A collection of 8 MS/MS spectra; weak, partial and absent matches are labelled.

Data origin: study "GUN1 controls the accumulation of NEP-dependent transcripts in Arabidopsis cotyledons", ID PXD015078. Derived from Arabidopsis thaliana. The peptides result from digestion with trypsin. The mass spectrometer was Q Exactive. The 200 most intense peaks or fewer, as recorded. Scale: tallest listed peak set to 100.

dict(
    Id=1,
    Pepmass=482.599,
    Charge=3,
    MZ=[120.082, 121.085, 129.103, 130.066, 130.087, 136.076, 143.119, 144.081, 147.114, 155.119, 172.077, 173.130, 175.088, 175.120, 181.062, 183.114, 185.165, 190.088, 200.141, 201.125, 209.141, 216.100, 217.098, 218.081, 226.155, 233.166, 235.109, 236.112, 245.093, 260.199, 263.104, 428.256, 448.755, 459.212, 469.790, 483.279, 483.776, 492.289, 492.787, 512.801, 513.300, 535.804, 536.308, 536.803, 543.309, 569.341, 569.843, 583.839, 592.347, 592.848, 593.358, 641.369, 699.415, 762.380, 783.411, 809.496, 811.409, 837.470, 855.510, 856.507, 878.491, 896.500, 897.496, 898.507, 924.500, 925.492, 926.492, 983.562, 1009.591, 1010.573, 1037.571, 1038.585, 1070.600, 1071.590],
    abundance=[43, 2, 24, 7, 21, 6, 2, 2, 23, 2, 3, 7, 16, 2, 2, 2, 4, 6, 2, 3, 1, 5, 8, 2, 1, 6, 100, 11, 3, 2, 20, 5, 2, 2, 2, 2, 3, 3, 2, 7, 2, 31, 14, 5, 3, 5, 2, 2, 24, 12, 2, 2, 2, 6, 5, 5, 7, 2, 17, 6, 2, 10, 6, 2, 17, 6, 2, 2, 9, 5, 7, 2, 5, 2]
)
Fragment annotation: immonium F (120.08), immonium F M+1 (121.09), y1-H2O+ (129.10), y1-NH3+ (130.09), y1+ (147.11), int. LS-CO (173.13), int. LS-H2O (183.11), int. LS (201.13), int. SQ (216.10), a2+ (235.11), a2+ M+1 (236.11), b2-H2O+ (245.09), y2+ (260.20), b2+ (263.10), y8++ (428.26), y9++ (492.29), y9++ M+1 (492.79), y10++ (535.80), y10++ M+1 (536.31), y5+ (543.31), y11-NH3++ (583.84), y11++ (592.35), y11++ M+1 (592.85), y6+ (699.42), y8+ (855.51), y8+ M+1 (856.51), y9+ (983.56), y10+ (1070.60)
Best hit: DFLSQGVRPS(fo)ALK, probability 85% or none of these, probability 15%
Calculated monoisotopic mass: 1444.7674 Da | Residues whose order the peaks leave open: D1-F2, G6-V7, P9-A11

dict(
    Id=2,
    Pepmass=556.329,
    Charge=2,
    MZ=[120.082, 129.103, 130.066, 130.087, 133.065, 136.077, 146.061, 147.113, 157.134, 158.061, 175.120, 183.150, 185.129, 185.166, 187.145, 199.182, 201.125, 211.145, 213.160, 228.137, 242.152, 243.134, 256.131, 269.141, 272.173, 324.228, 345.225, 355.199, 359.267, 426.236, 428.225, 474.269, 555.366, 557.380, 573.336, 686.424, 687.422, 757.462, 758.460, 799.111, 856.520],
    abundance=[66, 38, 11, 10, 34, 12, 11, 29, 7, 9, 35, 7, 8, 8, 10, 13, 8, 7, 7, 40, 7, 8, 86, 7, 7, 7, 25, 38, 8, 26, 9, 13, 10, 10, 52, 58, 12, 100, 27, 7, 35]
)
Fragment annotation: int. AL-CO (157.13), y1+ (175.12), int. AL (185.13), int. LV-CO (185.17), int. LV (213.16), a3+ (228.14), b3+ (256.13), y3+ (345.23), b4+ (355.20), b5+ (426.24), y4+ (474.27), y5+ (573.34), y6+ (686.42), y6+ M+1 (687.42), y7+ (757.46), y7+ M+1 (758.46), y8+ (856.52)
Best hit: (fo)-GGLVALVEGLR, probability 85% or none of these, probability 15%
Calculated monoisotopic mass: 1110.6397 Da | Residues whose order the peaks leave open: G1-L3, G9-L10

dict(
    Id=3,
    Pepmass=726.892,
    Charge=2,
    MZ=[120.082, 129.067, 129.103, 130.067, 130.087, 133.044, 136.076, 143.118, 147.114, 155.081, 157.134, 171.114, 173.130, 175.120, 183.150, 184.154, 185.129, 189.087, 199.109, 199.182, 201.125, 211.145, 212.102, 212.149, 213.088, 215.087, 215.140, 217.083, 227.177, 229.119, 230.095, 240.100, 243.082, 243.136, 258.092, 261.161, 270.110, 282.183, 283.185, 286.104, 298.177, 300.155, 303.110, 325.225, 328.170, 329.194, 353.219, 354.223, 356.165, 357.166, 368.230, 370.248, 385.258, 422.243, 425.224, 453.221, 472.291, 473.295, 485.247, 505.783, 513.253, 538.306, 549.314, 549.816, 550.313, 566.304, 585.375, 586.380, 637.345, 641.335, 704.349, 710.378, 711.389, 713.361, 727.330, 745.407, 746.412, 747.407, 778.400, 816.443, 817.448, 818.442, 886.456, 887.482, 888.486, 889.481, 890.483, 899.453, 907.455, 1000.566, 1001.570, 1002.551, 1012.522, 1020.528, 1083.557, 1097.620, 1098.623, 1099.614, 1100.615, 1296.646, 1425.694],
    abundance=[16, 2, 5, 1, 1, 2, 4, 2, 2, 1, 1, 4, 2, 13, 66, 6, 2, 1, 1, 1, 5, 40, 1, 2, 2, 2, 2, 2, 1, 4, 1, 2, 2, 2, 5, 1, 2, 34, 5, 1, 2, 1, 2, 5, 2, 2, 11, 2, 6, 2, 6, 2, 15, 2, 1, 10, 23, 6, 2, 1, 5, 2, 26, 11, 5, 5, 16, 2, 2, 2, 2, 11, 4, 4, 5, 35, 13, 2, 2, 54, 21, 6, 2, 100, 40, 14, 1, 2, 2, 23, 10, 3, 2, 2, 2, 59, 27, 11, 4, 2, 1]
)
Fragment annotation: immonium C(cam) (133.04), int. LA-CO (157.13), int. IS-CO (173.13), y1+ (175.12), int. IP-CO (183.15), int. IP-CO M+1 (184.15), int. LA (185.13), int. IS (201.13), int. IP (211.15), int. IP M+1 (212.15), a2+ (215.09), b2+ (243.08), int. PLA (282.18), int. PLA M+1 (283.19), int. ISP (298.18), a3+ (328.17), int. PLAA (353.22), int. PLAA M+1 (354.22), b3+ (356.17), b3+ M+1 (357.17), y3-NH3+ (368.23), y3+ (385.26), a4+ (425.22), b4+ (453.22), y4+ (472.29), y4+ M+1 (473.30), int. PLAAC(cam) (513.25), a5+ (538.31), y10++ (549.31), y10++ M+1 (549.82), y10++ M+2 (550.31), b5+ (566.30), y5+ (585.38), y5+ M+1 (586.38), b6+ (637.35), y6+ (745.41), y6+ M+1 (746.41), y7+ (816.44), y7+ M+1 (817.45), y8+ (887.48), y8+ M+1 (888.49), y9+ (1000.57), y9+ M+1 (1001.57), y10+ (1097.62), y10+ M+1 (1098.62)
Best hit: C(pyrocam)VIPLAAC(cam)ISPIR, probability 75% or none of these, probability 25%

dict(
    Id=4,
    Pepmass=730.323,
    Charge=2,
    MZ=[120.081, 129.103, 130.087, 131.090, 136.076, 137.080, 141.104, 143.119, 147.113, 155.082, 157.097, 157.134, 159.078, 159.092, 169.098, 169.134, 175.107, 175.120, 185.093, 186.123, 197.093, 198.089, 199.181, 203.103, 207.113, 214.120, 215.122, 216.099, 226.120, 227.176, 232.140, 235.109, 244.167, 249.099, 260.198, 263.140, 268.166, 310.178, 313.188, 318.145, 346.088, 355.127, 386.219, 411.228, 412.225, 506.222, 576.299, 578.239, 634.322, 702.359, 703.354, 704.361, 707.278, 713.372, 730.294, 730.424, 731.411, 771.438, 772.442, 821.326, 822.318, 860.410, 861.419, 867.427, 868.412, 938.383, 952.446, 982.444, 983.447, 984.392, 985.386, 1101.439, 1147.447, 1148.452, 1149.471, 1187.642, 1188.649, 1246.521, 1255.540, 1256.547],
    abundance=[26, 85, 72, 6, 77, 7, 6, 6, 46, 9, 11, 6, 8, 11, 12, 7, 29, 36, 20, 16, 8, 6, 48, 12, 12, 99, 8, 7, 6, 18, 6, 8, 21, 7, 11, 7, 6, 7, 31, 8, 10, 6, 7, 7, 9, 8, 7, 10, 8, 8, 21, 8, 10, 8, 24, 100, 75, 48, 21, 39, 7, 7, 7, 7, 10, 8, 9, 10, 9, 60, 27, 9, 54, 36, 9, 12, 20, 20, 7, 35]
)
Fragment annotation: immonium Y (136.08), immonium Y M+1 (137.08), y1+ (175.12), a2+ (186.12), b2-NH3+ (197.09), b2+ (214.12), b2+ M+1 (215.12), y2+ (232.14), b3+ (313.19), y5+ (578.24), y6+ (707.28), y7+ (821.33), y8+ (984.39), y9+ (1147.45), y9+ M+1 (1148.45), y10+ (1246.52)
Best hit: VNVYYNEAS(fo)C(cam)GR, probability 85% or none of these, probability 15%
Calculated monoisotopic mass: 1458.6198 Da | Residues whose order the peaks leave open: V1-N2, A8-C10

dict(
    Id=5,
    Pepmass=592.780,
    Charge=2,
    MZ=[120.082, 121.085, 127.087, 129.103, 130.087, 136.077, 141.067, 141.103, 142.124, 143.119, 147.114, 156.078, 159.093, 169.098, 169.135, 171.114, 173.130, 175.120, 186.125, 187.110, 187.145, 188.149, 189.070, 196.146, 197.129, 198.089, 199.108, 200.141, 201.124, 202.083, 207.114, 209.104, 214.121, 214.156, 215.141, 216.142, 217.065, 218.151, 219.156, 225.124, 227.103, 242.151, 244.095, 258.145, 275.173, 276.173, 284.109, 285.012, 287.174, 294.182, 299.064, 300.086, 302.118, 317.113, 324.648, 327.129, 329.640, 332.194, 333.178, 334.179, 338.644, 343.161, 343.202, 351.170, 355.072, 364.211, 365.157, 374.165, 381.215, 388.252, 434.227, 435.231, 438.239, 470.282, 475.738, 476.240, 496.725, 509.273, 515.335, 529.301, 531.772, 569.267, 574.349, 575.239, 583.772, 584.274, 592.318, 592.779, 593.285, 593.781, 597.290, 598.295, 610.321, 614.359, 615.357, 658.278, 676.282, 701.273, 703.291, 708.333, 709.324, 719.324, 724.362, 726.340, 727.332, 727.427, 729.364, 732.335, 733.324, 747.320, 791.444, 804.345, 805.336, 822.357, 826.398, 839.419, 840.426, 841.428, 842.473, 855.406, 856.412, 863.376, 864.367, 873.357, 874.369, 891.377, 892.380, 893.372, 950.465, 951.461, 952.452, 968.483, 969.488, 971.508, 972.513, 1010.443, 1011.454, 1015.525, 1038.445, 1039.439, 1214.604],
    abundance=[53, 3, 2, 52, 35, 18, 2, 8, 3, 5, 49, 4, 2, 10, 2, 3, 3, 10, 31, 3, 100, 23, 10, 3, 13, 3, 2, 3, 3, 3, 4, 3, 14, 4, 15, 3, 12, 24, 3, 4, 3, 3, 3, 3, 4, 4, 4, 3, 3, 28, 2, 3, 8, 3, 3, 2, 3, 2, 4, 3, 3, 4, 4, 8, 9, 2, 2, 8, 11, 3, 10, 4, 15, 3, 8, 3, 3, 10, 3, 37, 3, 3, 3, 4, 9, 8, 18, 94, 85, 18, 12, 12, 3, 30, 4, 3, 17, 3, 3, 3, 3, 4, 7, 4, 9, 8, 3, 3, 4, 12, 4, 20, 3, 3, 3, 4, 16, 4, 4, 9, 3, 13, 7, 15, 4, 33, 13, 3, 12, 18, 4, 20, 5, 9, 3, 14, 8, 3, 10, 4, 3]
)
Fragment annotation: immonium F (120.08), immonium F M+1 (121.09), y1-H2O+ (129.10), y1-NH3+ (130.09), y1+ (147.11), a2+ (189.07), b2+ (217.07), y2-H2O+ (276.17), y2+ (294.18), y3+ (381.22), y4+ (438.24), y9-H2O++ (475.74), y9-H2O++ M+1 (476.24), y5+ (509.27), b5+ (575.24), precursor-H2O++ (583.77), precursor-H2O++ M+1 (584.27), precursor++ (592.78), precursor++ M+1 (593.29), precursor++ M+2 (593.78), y6+ (610.32), b6-H2O+ (658.28), b6+ (676.28), a7+ (719.32), y7+ (724.36), b7+ (747.32), b8+ (804.35), y8+ (855.41), y8+ M+1 (856.41), a9+ (863.38), b9-H2O+ (873.36), b9+ (891.38), b9+ M+1 (892.38), y9-NH3+ (951.46), y9+ (968.48), y9+ M+1 (969.49), a10+ (1010.44), a10+ M+1 (1011.45), b10+ (1038.45)
Best hit: M(ox)S(-h2o)IMNTAGSFK, probability 90%
Calculated monoisotopic mass: 1183.5366 Da | Residues whose order the peaks leave open: M1-S2

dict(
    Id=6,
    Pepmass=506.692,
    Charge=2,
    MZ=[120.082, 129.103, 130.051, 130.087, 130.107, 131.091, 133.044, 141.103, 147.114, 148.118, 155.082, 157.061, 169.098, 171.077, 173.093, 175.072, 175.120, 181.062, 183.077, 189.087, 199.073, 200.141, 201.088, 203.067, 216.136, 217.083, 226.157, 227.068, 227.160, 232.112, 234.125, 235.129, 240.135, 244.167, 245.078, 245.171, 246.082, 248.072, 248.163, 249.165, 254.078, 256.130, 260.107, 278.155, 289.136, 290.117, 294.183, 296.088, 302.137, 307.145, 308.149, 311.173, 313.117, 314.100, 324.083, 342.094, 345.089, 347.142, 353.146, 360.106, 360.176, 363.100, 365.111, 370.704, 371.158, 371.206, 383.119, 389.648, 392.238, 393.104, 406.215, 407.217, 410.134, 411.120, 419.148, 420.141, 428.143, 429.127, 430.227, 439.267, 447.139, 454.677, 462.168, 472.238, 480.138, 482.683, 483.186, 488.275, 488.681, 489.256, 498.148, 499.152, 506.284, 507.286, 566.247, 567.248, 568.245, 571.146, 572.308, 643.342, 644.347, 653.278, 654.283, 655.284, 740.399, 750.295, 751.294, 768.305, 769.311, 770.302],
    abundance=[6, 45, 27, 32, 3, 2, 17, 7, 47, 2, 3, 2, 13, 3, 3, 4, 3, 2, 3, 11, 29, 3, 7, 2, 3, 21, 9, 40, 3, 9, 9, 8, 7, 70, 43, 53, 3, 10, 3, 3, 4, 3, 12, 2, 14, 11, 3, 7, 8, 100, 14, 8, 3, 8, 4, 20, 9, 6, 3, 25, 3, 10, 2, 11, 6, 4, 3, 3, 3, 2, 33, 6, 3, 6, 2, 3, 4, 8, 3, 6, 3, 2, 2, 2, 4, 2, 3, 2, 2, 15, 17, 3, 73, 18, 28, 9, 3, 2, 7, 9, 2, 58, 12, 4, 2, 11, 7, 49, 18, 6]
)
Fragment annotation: y1-H2O+ (129.10), y1-NH3+ (130.09), y1-H2O+ M+1 (130.11), y1-NH3+ M+1 (131.09), immonium C(cam) (133.04), y1+ (147.11), y1+ M+1 (148.12), int. DS-CO (175.07), int. DS (203.07), a2+ (217.08), b2-H2O+ (227.07), int. C(cam)V-CO (232.11), b2+ (245.08), b2+ M+1 (246.08), int. SC(cam) (248.07), int. C(cam)V (260.11), y2-H2O+ (289.14), y2-NH3+ (290.12), y2+ (307.15), y2+ M+1 (308.15), b3-H2O+ (342.09), int. DSC(cam)-H2O (345.09), int. SC(cam)V (347.14), b3+ (360.11), int. DSC(cam) (363.10), y3+ (406.22), y3+ M+1 (407.22), int. C(cam)VC(cam) (420.14), b4-H2O+ (429.13), b4+ (447.14), int. DSC(cam)V (462.17), y4+ (566.25), y4+ M+1 (567.25), y5+ (653.28), y5+ M+1 (654.28), y5+ M+2 (655.28), y6-H2O+ (750.30), y6-H2O+ M+1 (751.29), y6+ (768.31), y6+ M+1 (769.31)
Best hit: (fo)-SEDSC(cam)VC(cam)K, probability 70% or S(fo)EDSC(cam)VC(cam)K, probability 15%
These differ only in where the modification sits.

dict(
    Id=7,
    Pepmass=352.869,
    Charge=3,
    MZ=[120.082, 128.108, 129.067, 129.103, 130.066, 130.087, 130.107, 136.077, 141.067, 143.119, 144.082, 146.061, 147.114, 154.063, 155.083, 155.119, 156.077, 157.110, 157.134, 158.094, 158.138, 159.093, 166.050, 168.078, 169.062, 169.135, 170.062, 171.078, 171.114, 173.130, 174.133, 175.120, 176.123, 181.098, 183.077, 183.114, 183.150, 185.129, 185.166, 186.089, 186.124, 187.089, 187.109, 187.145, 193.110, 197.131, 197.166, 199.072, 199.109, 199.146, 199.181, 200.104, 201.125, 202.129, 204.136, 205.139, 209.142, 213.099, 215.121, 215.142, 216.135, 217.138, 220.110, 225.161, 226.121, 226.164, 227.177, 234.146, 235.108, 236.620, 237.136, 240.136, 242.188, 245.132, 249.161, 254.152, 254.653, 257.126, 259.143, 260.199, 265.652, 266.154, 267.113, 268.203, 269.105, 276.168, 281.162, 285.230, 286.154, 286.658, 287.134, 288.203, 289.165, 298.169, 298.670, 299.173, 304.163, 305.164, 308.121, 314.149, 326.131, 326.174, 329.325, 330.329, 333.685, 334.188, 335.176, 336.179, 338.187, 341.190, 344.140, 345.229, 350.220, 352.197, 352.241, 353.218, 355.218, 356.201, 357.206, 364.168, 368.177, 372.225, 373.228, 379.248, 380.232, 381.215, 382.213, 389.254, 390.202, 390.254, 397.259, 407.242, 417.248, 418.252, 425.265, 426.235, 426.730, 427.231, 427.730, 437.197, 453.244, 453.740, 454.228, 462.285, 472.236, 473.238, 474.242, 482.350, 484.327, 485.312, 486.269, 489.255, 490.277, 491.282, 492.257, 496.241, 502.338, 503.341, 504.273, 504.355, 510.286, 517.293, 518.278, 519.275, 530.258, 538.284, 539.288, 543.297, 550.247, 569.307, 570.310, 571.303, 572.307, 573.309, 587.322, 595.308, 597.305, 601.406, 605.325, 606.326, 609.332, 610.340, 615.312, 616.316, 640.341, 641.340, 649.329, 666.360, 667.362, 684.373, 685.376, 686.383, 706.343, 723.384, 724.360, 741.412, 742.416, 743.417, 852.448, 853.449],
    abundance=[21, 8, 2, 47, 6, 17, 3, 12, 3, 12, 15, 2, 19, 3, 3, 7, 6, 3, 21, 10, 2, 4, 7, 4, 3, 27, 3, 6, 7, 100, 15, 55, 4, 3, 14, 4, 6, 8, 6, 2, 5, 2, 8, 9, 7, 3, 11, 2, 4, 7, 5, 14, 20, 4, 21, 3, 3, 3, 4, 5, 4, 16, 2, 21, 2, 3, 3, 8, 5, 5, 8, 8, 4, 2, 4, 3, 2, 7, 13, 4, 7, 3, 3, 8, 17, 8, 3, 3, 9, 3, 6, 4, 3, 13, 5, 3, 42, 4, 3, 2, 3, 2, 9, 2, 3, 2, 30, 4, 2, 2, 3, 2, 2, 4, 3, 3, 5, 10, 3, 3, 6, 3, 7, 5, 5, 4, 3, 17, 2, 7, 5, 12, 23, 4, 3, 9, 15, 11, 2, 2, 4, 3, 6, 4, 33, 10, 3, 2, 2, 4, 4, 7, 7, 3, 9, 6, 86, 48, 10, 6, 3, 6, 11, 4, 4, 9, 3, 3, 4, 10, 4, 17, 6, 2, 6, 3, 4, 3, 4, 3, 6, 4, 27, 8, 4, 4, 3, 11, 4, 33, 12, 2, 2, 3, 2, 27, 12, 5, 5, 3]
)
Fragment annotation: y1-H2O+ (157.11), y1-NH3+ (158.09), y1+ (175.12), y1+ M+1 (176.12), b2-NH3+ (225.16), b2-NH3+ M+1 (226.16), b2+ (242.19), y2-H2O+ (286.15), y2-NH3+ (287.13), y2+ (304.16), y2+ M+1 (305.16), y6-H2O++ (333.69), y6-H2O++ M+1 (334.19), a3+ (345.23), b3-H2O+ (355.22), b3-NH3+ (356.20), b3-NH3+ M+1 (357.21), b3+ (373.23), int. PT(-h2o)SL (381.22), y3+ (417.25), y3+ M+1 (418.25), y4-H2O+ (486.27), y4+ (504.27), y5-H2O+ (569.31), y5-H2O+ M+1 (570.31), y5+ (587.32), y6-H2O+ (666.36), y6-H2O+ M+1 (667.36), y6+ (684.37), y6+ M+1 (685.38), y6+ M+2 (686.38)
Best hit: KLMPT(-h2o)SLER, probability 75% or KLMPTS(-h2o)LER, probability 15%
These differ only in where the modification sits.

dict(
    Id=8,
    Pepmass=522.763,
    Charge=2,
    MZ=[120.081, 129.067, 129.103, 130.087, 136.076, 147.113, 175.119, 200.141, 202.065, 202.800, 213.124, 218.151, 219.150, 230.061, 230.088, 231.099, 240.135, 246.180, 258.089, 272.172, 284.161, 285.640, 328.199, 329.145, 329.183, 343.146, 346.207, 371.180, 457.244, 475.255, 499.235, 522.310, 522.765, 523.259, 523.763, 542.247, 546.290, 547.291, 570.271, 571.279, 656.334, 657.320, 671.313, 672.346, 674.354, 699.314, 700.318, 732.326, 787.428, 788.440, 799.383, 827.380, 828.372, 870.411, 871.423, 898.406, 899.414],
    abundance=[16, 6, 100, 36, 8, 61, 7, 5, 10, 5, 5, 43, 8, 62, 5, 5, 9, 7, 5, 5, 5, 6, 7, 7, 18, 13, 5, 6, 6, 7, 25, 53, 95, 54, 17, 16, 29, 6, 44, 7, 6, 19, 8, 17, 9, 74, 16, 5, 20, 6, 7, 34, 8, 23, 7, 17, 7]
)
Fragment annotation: nothing assigned
Best hit: none found